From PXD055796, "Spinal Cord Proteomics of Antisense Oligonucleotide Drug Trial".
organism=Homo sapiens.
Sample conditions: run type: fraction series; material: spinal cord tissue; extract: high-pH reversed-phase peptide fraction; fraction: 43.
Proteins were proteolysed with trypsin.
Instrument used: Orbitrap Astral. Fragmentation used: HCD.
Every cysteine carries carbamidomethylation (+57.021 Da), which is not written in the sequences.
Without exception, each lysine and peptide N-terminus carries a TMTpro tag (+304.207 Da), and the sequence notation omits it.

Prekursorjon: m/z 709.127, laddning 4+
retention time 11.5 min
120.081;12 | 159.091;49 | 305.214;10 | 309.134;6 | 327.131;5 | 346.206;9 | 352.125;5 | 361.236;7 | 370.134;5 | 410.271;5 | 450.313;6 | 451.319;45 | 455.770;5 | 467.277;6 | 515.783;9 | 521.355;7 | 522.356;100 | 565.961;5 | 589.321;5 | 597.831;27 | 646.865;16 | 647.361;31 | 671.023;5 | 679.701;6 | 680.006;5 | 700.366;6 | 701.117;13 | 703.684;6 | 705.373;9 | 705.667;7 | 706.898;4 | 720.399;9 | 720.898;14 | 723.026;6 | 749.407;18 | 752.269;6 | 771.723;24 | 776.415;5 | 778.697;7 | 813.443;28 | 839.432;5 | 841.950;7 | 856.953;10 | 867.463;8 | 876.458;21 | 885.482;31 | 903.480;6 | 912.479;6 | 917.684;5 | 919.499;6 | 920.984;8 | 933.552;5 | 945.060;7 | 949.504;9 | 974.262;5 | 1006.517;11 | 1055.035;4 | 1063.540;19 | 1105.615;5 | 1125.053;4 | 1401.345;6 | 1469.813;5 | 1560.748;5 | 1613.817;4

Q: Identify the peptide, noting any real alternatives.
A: {"IFRPDNFVFGQSGAGNNWAK": 0.99}

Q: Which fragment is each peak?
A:
imm F: 120.081
imm W: 159.091
cleaved tag: 305.214
int(PDN): 327.131
y3-NH3²⁺: 346.206
b3²⁺: 361.236
y1: 451.319
b5²⁺: 467.277
b6-NH3²⁺: 515.783
y2: 522.356
b7-NH3²⁺: 589.321
b7²⁺: 597.831
b8²⁺: 647.361
b9²⁺: 720.898
b10²⁺: 749.407
b11²⁺: 813.443
b12²⁺: 856.953
b13-H2O²⁺: 876.458
b14-NH3²⁺: 912.479
y5-NH3: 919.499
b14²⁺: 920.984
b5: 933.552
b15²⁺: 949.504
b16²⁺: 1006.517
b17-NH3²⁺: 1055.035
b17²⁺: 1063.540

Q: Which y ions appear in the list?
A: y1 and y2.